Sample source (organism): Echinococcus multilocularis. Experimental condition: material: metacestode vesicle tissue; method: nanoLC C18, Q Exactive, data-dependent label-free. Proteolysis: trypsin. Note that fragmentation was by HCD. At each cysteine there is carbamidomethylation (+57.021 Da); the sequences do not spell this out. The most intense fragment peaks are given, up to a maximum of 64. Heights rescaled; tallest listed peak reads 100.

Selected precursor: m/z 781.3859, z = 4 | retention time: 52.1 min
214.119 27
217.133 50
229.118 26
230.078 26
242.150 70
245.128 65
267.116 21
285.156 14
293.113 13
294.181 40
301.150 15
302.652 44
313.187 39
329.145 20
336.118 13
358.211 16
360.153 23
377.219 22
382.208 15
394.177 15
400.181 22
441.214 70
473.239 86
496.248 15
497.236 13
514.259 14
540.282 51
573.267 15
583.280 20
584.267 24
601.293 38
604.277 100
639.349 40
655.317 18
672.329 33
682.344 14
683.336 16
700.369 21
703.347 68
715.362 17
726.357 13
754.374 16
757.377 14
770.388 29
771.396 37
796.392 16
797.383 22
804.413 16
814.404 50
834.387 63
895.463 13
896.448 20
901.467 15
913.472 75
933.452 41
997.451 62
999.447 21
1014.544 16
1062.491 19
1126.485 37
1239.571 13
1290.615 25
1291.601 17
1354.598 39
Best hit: AAVASNSVNVVAVNDPFIDLEYMVYM(ox)FK
Assignment confidence: firm
Modifications: oxidation on M26
Precursor mass error: +0.1 ppm
Bonds covered: 16 of 27
Precursor neutral mass: 3121.514 Da
Residues the ladder does not order: A1-V3, S5-N6, V11-I18, F27-K28
Fragment matches: 214.119 int VN | 217.133 int PF-CO | 229.118 int ID | 230.078 int ND | 242.150 b3 | 245.128 int PF | 285.156 int AVN | 293.113 int EY | 294.181 y2 | 301.150 int NSV | 313.187 b4 | 329.145 int VND | 358.211 int PFI | 360.153 int DPF | 377.219 y3-CH4SO | 382.208 b5-H2O | 394.177 int YMV | 400.181 int AVND | 441.214 y3 | 473.239 int DPFI | 496.248 b6-H2O | 497.236 b6-NH3 | 514.259 b6 | 540.282 y4-CH4SO | 583.280 b7-H2O | 584.267 b7-NH3 | 601.293 b7 | 604.277 y4 | 639.349 y5-CH4SO | 682.344 b8-H2O | 683.336 b8-NH3 | 700.369 b8 | 703.347 y5 | 715.362 int PFIDLE | 770.388 y6-CH4SO | 796.392 b9-H2O | 797.383 b9-NH3 | 814.404 b9 | 834.387 y6 | 895.463 b10-H2O | 896.448 b10-NH3 | 913.472 b10 | 933.452 y7-CH4SO | 997.451 y7 | 1062.491 y8-CH4SO | 1126.485 y8 | 1239.571 y9 | 1354.598 y10